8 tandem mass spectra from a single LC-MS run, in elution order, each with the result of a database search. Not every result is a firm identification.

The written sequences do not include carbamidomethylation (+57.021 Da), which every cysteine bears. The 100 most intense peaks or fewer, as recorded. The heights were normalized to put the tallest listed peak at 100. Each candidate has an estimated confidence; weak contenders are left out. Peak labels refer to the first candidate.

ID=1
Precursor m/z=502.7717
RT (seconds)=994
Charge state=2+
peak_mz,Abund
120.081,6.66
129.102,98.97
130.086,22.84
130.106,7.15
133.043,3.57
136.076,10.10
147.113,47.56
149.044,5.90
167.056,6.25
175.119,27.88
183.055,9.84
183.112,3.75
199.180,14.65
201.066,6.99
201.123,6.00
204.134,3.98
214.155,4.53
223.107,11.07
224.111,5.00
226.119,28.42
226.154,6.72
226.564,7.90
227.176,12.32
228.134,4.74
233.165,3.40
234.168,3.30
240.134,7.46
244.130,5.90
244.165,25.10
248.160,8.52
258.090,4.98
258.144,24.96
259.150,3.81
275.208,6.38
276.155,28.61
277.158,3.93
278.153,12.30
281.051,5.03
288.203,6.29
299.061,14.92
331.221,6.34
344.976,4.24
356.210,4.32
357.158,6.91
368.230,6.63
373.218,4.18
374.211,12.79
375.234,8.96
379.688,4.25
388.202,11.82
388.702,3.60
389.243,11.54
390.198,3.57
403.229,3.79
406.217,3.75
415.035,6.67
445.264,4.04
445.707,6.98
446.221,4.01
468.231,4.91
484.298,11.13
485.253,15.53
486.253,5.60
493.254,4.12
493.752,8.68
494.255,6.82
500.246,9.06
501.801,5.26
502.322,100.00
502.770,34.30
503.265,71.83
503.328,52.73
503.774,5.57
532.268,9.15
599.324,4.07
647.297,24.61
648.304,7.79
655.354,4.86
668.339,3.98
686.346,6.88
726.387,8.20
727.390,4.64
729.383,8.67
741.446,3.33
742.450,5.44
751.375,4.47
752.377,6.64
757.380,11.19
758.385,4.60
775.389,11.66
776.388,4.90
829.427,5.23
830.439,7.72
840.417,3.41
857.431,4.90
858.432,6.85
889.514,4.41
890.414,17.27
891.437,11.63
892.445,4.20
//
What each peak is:
* 147.113 = y1
* 248.160 = y2
* 500.246 = b4
* 686.346 = b6
* 757.380 = b7
* 858.432 = b8
* 129.102 = y1-18
* 130.086 = y1-17
* 668.339 = b6-18
* 840.417 = b8-18
* 729.383 = a7
* 830.439 = a8
* 502.770 = p^2
* 130.106 = y1-18+i
* 758.385 = b7+i
Ranking:
#1 RLDDVSATK | probable
Share of listed intensity explained: 24%
Backbone bonds with an ion: 4 of 8
Taxon: Fervidobacterium pennivorans

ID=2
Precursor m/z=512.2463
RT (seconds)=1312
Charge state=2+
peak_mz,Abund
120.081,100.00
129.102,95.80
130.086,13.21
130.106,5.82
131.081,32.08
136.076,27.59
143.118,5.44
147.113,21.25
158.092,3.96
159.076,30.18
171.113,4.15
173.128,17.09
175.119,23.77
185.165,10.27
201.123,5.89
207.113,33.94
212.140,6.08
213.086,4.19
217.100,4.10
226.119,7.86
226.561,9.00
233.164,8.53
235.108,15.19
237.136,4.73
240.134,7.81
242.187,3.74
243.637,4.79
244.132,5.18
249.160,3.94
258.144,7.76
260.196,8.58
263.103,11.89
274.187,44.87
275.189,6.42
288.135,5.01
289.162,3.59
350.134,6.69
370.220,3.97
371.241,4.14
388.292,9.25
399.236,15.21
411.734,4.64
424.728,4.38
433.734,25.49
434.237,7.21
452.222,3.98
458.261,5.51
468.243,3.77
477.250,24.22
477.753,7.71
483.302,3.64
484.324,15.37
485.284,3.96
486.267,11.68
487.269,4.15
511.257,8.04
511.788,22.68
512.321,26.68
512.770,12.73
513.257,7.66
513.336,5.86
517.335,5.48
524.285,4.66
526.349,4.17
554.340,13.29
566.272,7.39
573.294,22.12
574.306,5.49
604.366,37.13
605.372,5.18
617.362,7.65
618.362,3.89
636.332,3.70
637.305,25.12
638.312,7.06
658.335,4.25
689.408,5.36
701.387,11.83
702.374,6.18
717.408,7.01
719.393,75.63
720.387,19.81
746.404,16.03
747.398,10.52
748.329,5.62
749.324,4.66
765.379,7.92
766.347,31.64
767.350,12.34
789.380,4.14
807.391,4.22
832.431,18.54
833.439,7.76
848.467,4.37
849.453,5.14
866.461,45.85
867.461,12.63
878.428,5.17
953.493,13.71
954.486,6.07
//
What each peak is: no assignments
Ranking: none found

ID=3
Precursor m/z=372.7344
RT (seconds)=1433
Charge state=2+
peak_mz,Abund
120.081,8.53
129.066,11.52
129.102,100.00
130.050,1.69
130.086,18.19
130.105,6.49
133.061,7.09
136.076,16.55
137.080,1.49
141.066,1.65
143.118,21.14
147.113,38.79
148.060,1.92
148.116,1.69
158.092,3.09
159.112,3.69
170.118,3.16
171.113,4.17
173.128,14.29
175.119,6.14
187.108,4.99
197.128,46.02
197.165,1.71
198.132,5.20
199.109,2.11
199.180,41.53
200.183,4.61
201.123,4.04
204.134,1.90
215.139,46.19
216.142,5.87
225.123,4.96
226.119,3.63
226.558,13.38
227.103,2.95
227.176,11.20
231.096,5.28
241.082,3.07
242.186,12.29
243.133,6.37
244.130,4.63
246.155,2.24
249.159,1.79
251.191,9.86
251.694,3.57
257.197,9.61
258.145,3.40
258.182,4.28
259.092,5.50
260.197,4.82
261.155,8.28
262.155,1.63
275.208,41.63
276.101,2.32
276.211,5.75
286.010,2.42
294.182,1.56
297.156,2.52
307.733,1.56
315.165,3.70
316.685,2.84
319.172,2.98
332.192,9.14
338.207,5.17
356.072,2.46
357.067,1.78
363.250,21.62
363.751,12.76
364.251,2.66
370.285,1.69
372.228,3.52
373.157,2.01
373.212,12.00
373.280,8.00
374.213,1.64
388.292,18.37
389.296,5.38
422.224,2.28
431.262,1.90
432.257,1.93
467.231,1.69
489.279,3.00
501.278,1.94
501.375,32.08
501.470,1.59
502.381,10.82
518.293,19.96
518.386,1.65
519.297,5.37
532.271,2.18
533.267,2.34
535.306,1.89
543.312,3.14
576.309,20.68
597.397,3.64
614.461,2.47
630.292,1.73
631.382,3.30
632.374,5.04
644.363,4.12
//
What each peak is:
* 147.113 = y1
* 261.155 = y2
* 332.192 = y3
* 431.262 = y4
* 518.293 = y5
* 631.382 = y6
* 227.176 = b2
* 129.102 = y1-18
* 130.086 = y1-17
* 244.130 = y2-17
* 315.165 = y3-17
* 199.180 = a2
* 258.145 = int. SVA
* 130.105 = y1-18+i
* 148.116 = y1+i
* 200.183 = a2+i
* 519.297 = y5+i
Ranking:
#1 LISVANK | probable
Share of listed intensity explained: 32%
Backbone bonds with an ion: 6 of 6

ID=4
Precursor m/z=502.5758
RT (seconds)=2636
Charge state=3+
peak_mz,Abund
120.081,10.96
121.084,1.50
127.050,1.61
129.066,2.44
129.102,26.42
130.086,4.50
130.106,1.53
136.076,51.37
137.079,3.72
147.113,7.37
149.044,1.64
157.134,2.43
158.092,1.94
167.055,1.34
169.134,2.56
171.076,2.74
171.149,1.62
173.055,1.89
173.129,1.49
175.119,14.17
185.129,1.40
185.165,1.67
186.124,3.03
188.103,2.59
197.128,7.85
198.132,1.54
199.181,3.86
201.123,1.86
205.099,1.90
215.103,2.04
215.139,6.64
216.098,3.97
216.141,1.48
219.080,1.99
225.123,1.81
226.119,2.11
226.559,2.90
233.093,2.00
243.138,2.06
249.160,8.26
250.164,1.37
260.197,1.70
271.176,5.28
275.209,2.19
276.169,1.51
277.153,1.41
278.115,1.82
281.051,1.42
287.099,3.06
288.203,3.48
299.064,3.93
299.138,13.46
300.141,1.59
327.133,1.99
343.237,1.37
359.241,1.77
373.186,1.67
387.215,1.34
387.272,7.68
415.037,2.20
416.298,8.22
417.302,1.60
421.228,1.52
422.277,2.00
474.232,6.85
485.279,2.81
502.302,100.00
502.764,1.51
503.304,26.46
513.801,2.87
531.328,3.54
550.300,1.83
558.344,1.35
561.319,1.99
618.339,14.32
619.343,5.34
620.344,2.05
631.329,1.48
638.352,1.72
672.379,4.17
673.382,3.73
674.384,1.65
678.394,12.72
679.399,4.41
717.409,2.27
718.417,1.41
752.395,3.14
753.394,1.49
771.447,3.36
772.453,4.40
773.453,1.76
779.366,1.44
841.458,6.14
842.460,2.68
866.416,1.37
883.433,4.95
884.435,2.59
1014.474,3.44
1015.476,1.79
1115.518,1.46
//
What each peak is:
* 147.113 = y1
* 275.209 = y2
* 422.277 = y3
* 638.352 = y5
* 752.395 = y6
* 883.433 = y7
* 1014.474 = y8
* 1115.518 = y9
* 277.153 = b2
* 129.102 = y1-18
* 130.086 = y1-17
* 866.416 = y7-17
* 373.186 = b3-18
* 474.232 = b4-18
* 249.160 = a2
* 120.081 = Imm-F
* 136.076 = Imm-Y
* 121.084 = Imm-F+i
* 130.106 = y1-18+i
* 137.079 = Imm-Y+i
* 250.164 = a2+i
* 753.394 = y6+i
* 884.435 = y7+i
* 1015.476 = y8+i
Ranking:
#1 LYNTMMNTDFKK | confident
Share of listed intensity explained: 29%
Backbone bonds with an ion: 9 of 11
Taxon: Fervidobacterium pennivorans
Apparently also in the isolation window: YYFDLRK [z=2] - b2 327.133, y3 416.298, y4 531.328, y5 678.394, y6 841.458

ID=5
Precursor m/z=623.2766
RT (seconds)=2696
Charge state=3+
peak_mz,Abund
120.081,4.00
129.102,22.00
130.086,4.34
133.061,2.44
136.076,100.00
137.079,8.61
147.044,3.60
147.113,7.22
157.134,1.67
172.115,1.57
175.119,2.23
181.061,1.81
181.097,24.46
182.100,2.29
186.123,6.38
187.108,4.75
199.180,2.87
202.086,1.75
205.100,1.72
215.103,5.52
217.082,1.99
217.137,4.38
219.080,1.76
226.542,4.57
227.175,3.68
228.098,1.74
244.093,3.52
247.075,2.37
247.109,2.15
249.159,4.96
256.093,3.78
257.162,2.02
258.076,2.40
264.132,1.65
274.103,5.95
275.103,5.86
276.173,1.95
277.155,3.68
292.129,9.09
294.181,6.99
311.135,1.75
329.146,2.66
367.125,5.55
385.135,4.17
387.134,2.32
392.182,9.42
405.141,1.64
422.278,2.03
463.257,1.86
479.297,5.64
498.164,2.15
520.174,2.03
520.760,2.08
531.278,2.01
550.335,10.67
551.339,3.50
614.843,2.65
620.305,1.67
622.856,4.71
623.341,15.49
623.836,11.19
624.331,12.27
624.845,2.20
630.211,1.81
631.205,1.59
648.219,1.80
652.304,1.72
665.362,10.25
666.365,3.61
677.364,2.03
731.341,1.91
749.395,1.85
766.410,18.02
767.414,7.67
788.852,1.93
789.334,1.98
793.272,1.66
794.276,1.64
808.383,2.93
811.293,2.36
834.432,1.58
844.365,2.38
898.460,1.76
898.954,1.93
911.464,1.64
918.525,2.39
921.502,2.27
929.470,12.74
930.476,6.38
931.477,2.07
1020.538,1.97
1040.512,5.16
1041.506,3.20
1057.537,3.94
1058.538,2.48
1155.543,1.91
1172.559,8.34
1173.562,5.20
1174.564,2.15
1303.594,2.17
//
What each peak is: no assignments
Ranking: no peptide assigned

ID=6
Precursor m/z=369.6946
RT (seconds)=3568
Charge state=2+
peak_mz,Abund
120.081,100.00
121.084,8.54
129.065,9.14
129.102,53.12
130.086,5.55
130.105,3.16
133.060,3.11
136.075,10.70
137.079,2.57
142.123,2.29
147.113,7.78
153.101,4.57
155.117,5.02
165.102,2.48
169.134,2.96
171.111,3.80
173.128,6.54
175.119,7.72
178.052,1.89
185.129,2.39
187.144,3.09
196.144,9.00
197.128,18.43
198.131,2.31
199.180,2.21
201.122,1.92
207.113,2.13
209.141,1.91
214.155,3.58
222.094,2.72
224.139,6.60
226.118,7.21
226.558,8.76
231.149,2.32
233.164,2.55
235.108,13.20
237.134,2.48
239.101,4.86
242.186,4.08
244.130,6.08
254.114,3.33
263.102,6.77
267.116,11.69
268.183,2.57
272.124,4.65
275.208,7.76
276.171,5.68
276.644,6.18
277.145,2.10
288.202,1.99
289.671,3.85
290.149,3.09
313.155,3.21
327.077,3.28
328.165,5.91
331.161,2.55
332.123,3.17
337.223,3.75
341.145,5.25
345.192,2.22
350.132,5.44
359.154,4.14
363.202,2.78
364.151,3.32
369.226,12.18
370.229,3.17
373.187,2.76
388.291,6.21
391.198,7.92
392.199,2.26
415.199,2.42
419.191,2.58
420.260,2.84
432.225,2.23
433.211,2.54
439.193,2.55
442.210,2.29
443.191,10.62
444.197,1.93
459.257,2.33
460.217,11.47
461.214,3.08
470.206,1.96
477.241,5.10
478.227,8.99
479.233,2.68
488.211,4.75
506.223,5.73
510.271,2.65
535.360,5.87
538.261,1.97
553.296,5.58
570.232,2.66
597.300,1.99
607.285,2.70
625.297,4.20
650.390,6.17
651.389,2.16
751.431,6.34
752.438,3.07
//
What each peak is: no assignments
Ranking: unidentified

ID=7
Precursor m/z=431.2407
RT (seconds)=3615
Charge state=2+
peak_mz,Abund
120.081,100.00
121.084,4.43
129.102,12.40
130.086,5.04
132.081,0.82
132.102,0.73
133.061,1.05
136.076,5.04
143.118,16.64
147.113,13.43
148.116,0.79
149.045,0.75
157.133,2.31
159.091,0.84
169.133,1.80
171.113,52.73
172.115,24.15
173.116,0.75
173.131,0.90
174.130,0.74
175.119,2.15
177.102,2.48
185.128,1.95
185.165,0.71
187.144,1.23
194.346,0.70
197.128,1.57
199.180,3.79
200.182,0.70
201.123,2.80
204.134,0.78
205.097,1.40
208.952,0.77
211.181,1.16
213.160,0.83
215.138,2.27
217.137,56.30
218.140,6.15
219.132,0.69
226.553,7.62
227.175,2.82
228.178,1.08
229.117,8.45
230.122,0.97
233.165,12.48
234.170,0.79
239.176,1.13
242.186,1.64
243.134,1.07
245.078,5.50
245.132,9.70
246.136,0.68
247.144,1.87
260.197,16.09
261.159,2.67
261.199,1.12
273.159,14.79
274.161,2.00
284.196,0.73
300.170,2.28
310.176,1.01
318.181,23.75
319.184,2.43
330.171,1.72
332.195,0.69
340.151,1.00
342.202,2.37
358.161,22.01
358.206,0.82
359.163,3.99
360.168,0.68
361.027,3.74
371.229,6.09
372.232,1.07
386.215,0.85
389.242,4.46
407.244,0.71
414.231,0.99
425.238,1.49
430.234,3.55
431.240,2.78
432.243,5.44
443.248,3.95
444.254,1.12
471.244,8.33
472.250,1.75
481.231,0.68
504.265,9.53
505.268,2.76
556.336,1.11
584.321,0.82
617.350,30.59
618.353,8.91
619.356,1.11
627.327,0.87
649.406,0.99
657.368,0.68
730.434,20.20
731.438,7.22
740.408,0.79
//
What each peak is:
* 147.113 = y1
* 260.197 = y2
* 389.242 = y3
* 504.265 = y4
* 617.350 = y5
* 730.434 = y6
* 245.132 = b2
* 129.102 = y1-18
* 130.086 = y1-17
* 242.186 = y2-18
* 371.229 = y3-18
* 300.170 = y5-18^2
* 217.137 = a2
* 431.240 = p^2
* 340.151 = int. LDE-18
* 342.202 = int. LLD
* 358.161 = int. LDE
* 471.244 = int. LLDE
* 148.116 = y1+i
* 218.140 = a2+i
* 246.136 = b2+i
* 261.199 = y2+i
* 359.163 = int. LDE+i
* 360.168 = int. LDE+2i
* 372.232 = y3-18+i
* 472.250 = int. LLDE+i
* 505.268 = y4+i
* 618.353 = y5+i
* 619.356 = y5+2i
* 731.438 = y6+i
Ranking:
#1 MLLDEIK | confident
Share of listed intensity explained: 42%
Backbone bonds with an ion: 6 of 6
Taxon: Fervidobacterium pennivorans

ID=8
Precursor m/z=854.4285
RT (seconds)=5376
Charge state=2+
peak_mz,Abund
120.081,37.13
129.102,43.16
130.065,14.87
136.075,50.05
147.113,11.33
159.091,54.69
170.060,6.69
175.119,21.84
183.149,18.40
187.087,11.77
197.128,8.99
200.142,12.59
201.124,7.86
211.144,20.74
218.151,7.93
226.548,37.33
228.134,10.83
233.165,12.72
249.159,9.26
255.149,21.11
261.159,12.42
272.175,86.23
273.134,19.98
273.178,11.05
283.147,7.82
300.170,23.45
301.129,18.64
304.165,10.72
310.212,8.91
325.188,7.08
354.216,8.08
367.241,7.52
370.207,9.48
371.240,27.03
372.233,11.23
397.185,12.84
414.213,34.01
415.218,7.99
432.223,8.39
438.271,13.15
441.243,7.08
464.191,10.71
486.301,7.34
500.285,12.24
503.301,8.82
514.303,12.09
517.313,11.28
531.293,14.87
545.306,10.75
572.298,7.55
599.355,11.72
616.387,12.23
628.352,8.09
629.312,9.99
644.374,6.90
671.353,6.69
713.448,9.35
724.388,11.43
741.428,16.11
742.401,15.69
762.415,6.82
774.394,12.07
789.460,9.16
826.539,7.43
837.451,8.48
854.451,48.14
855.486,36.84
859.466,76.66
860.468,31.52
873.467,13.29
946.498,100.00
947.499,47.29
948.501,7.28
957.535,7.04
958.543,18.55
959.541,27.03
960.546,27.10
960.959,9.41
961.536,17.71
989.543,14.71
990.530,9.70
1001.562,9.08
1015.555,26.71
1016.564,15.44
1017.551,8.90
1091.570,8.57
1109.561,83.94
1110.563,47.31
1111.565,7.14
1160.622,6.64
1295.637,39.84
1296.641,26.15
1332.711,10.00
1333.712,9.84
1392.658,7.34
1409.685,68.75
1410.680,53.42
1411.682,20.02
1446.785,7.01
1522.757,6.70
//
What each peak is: no assignments
Ranking: no confident match

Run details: The sample was sourced from Fervidobacterium pennivorans DSM 9078. Recorded for this sample: strain: DSM 9078; genome: CP003260. Enzyme: trypsin. The spectra were recorded on Orbitrap Exploris 480.